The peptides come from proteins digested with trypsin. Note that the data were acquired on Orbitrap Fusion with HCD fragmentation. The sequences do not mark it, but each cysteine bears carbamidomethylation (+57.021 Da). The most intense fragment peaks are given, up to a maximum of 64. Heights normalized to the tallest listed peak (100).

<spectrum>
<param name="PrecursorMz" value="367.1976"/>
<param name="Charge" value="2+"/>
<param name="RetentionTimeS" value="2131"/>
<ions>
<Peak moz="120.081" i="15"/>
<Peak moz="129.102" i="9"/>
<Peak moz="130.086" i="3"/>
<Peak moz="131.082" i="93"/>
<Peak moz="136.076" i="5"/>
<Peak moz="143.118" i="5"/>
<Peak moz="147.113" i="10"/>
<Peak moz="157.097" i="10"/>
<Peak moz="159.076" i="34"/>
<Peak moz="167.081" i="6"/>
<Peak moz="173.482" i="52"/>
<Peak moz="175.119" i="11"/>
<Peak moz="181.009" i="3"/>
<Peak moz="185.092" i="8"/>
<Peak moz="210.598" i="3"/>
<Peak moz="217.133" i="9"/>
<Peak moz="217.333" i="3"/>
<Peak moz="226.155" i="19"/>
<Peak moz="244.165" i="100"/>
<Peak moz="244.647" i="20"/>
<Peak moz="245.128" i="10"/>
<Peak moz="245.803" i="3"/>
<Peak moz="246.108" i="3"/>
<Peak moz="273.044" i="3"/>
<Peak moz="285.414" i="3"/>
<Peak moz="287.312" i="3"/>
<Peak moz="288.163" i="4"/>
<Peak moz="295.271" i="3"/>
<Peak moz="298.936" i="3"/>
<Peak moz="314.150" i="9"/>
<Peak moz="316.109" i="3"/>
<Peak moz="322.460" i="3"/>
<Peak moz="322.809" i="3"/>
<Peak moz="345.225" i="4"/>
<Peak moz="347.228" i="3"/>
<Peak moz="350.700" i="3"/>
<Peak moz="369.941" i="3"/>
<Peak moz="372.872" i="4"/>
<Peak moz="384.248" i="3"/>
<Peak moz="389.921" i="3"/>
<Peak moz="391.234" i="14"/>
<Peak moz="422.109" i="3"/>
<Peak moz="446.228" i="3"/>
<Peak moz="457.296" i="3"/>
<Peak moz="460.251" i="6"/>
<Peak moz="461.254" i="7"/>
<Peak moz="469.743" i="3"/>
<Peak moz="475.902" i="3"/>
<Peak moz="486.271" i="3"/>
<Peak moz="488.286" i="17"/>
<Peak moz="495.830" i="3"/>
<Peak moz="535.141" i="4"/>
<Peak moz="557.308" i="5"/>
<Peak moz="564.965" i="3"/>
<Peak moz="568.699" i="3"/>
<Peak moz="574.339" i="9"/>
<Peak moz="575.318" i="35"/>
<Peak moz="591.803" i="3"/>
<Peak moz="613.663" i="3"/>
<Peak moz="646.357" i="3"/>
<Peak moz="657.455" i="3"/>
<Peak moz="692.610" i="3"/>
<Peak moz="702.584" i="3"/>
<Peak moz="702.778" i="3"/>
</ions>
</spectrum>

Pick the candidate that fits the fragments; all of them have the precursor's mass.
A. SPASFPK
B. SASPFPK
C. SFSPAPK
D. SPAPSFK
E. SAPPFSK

Option B. Count of matched b and y ions: 5 for A, 10 for B, 3 for C, 3 for D and 5 for E.

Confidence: 99%
Identified fragments:
120.08	imm F
129.10	y1-H2O+
130.09	y1-NH3+
131.08	a2+
147.11	y1+
157.10	SP-CO internal
159.08	b2+
167.08	SP-H2O internal
185.09	SP internal
217.13	PF-CO internal
226.16	y2-H2O+
244.17	y2+
244.65	y4++
245.13	PF internal
246.11	b3+
288.16	y5++
391.23	y3+
488.29	y4+
557.31	y5-H2O+
575.32	y5+
646.36	y6+